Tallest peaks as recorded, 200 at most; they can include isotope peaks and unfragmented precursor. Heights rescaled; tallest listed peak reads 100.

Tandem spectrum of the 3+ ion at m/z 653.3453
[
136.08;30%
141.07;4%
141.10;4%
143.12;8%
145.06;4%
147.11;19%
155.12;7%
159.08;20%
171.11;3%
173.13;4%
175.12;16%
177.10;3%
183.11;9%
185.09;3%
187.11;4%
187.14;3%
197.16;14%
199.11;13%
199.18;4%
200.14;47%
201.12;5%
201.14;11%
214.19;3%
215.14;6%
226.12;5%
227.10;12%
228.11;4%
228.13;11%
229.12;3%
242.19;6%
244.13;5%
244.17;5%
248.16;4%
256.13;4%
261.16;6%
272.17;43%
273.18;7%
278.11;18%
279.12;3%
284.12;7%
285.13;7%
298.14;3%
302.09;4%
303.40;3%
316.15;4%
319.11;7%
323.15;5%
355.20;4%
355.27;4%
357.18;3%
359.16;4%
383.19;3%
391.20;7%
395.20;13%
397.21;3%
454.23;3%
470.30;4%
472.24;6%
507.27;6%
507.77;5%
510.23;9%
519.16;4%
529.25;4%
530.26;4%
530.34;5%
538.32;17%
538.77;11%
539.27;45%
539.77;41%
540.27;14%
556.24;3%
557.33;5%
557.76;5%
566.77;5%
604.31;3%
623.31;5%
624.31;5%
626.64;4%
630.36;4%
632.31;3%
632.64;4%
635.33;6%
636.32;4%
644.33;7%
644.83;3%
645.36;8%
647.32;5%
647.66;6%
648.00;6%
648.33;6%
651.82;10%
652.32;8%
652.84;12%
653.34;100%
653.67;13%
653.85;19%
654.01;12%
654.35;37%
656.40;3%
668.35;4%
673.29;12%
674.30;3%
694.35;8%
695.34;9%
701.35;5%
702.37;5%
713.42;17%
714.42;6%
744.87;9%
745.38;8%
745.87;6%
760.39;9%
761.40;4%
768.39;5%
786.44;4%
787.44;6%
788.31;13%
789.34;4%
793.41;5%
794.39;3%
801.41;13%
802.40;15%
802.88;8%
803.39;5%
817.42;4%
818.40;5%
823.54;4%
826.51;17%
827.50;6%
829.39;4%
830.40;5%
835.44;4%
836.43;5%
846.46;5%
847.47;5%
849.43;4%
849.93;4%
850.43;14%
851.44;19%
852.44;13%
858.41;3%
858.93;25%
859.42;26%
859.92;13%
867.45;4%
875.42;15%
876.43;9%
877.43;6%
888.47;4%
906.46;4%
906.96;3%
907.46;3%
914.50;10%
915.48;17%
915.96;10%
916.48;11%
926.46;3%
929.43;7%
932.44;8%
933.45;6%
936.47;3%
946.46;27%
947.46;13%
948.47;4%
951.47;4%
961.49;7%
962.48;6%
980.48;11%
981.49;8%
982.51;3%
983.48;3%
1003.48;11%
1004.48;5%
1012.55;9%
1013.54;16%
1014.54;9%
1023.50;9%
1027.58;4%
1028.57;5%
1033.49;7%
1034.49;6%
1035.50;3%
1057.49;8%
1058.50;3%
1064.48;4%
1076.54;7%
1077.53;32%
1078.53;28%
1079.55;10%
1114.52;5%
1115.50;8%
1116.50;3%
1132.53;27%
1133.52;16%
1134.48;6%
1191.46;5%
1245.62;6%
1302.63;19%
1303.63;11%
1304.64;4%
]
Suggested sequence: KILDSVGIE[+57.0215]ADDDRLNK [85%]
Calculated monoisotopic mass: 1957.0116 Da
Intensity explained: 34%
Bonds covered: 15 of 16
Identified fragments:
653.34 → p+++
1132.53 → y9
946.46 → y8
859.42 → y15++ iso1
858.93 → y15++
1302.63 → y11
147.11 → y1
826.51 → b8
713.42 → b7
915.48 → y16++
1133.52 → y9 iso1
875.42 → y7
802.40 → y14++
653.67 → p+++ iso1
859.92 → y15++ iso2
947.46 → y8 iso1
654.01 → p+++ iso2
1303.63 → y11 iso1
876.43 → y7 iso1
744.87 → y13++
1012.55 → b9
760.39 → y6
645.36 → y5
1115.50 → y9-NH3
929.43 → y8-NH3
1245.62 → y10
648.00 → p-NH3+++ iso1
647.66 → p-NH3+++
261.16 → y2
242.19 → b2
877.43 → y7 iso2
648.33 → b12-H2O++
714.42 → b7 iso1
566.77 → y9++
701.35 → y12++
244.13 → y2-NH3
1114.52 → y9-H2O
623.31 → y10++
557.76 → y9-H2O++
557.33 → b5
530.34 → y4
948.47 → y8 iso2
1304.64 → y11 iso2
470.30 → b4
316.15 → int. LDS
849.93 → b15++ iso1
849.43 → b15++
906.46 → b16++
761.40 → y6 iso1
359.16 → int. DSVG
355.27 → b3
906.96 → b16++ iso1
858.41 → y7-NH3
656.40 → b6
214.19 → a2
357.18 → int. GIE[+57.0215]
298.14 → int. LDS-H2O
907.46 → b16++ iso2
1116.50 → y9-NH3 iso1

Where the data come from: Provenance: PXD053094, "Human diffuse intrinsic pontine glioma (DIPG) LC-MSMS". Material from Homo sapiens was analysed. Recorded for this sample: material: anti-Flag immunoprecipitate from whole-cell lysate; extract: Flag affinity pull-down, SDS-PAGE gel bands. The sample was digested using trypsin. Acquisition details: instrument Q Exactive HF, fragmentation HCD.